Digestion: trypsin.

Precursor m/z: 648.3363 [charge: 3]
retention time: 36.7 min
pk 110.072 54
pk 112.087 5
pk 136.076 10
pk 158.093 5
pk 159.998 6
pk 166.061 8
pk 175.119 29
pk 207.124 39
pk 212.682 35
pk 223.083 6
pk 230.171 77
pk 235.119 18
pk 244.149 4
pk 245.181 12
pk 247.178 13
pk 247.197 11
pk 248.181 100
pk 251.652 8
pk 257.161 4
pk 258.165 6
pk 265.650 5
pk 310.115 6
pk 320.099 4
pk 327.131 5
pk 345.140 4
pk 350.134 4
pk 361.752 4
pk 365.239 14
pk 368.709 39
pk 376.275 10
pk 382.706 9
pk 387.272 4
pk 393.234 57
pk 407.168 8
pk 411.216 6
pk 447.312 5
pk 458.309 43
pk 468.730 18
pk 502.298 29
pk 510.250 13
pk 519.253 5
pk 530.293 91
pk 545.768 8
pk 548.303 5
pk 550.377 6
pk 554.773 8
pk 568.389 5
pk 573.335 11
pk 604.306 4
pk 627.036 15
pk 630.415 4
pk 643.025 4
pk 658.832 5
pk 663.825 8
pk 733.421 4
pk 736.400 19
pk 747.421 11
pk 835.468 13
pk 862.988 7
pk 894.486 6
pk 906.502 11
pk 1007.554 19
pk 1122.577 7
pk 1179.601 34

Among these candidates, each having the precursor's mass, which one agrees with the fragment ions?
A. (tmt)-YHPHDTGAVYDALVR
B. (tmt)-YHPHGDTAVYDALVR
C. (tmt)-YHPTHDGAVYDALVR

B
Matched fragment ions of the b and y series: 17 for A, 20 for B and 15 for C.

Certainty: 99%
Matched peaks:
110.07 → immonium H
112.09 → immonium R-NH3
136.08 → immonium Y
158.09 → y1-NH3
175.12 → y1
207.12 → int. HP-CO
230.17 → tag ion
235.12 → int. HP
257.16 → y2-NH3
265.65 → b2 2+
310.12 → int. HGD
345.14 → int. GDTA
350.13 → int. YDA
365.24 → a1
382.71 → b4 2+
387.27 → y3
393.23 → b1
407.17 → int. PHGD
411.22 → b5 2+
458.31 → y4
468.73 → b6 2+
502.30 → a2
510.25 → b7-H2O 2+
519.25 → b7 2+
530.29 → b2
545.77 → b8-H2O 2+
554.77 → b8 2+
573.34 → y5
604.31 → b9 2+
658.83 → y12 2+
736.40 → y6
835.47 → y7
906.50 → y8
1007.55 → y9
1122.58 → y10
1179.60 → y11